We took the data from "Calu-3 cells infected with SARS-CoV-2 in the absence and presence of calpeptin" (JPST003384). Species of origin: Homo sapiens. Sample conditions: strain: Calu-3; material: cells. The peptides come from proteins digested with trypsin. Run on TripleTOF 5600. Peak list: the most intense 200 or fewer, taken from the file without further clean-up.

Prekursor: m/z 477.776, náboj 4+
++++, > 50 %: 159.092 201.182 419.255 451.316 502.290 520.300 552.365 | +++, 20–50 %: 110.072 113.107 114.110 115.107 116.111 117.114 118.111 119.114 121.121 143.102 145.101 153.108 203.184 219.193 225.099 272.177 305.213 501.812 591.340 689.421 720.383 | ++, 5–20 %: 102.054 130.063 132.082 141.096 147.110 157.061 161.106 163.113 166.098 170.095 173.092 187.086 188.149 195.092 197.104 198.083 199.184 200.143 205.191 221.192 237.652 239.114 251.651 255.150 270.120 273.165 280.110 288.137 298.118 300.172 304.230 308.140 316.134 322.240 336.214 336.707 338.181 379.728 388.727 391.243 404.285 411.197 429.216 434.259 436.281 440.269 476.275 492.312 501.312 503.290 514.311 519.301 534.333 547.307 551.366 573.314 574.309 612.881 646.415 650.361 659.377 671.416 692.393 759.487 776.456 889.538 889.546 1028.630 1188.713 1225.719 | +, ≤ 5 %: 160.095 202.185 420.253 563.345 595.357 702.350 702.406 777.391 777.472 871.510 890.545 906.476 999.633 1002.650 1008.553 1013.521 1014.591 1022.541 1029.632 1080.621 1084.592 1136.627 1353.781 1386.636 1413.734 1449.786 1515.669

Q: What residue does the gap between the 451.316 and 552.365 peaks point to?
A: Subtraction gives 101.049, which matches the residue mass of threonine (T) (101.048).

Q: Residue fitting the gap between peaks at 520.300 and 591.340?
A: With a residue mass of 71.037, alanine (A) matches the gap of 71.040.

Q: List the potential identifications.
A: (+304.21)-NTAEWLLSHTK(+304.21) (99%)

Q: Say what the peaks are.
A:
159.092	imm W
419.255	b1+
451.316	y1+
520.300	b2+
552.365	y2+
502.290	b2-H2O+
110.072	imm H
689.421	y3+
720.383	b4+
121.121	tag reporter
117.114	tag reporter
114.110	tag reporter
116.111	tag reporter
305.213	cleaved tag
225.099	int(SH)
119.114	tag reporter
591.340	b3+
118.111	tag reporter
115.107	tag reporter
272.177	int(WL-CO)
113.107	tag reporter
501.812	y6++
1188.713	y7+
776.456	y4+
336.214	y3-H2O++
300.172	int(WL)
889.538	y5+
659.377	y8++
492.312	a2+
197.104	int(SH-CO)
239.114	int(HT)
338.181	int(LSH)
379.728	y4-H2O++
503.290	b2-H2O+ isotope
574.309	b3-NH3+
388.727	y4++
173.092	int(TA)
336.707	y3-NH3++
650.361	y8-H2O++
102.054	imm E
671.416	y3-H2O+
563.345	a3+
890.545	y5+ isotope
906.476	b5+
160.095	imm W isotope

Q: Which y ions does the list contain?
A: y1, y2, y3, y4, y5, y6, y7 and y8.